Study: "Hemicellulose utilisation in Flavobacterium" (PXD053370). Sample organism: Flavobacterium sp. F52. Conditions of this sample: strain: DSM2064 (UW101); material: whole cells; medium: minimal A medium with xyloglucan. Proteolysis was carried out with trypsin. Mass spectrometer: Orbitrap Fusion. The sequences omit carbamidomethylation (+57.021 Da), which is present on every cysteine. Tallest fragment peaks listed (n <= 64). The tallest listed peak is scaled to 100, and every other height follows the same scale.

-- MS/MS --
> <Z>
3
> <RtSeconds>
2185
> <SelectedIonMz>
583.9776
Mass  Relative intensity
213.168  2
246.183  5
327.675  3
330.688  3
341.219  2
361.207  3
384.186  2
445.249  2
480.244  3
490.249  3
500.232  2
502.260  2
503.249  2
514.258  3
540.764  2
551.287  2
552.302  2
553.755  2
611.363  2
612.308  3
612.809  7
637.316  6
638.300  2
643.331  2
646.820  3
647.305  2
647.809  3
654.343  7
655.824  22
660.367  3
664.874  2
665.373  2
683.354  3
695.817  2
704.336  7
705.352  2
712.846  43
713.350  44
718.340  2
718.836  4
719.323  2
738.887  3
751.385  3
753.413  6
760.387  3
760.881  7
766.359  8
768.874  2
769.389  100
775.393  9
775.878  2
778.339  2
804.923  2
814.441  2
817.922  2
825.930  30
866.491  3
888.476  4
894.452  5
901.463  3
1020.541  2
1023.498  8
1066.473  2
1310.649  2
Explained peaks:
y2 246.183
internal-LLN 341.219
y3 361.207
y4 490.249
y8-H2O++ 503.249
y10++ 612.308
y5 637.316
y11-H2O++ 646.820
y11-NH3++ 647.305
y11-NH3++ iso1 647.809
y11++ 655.824
y12-NH3++ 704.336
y12++ 712.846
y12++ iso1 713.350
y13-H2O++ 760.387
y13-NH3++ 760.881
y6 766.359
y13++ 769.389
y14++ 825.930
y7 894.452
y8 1023.498
y11 1310.649
Candidates: {"VLLNSSIEKEFEDVK": "99%"}
Modified residues: none
Formula: C78H128N18O27
Error: -4.9 ppm
Explained intensity: 72%
Observed mass: 1748.911 Da
Stretches of unproven order: S6-I7, V14-K15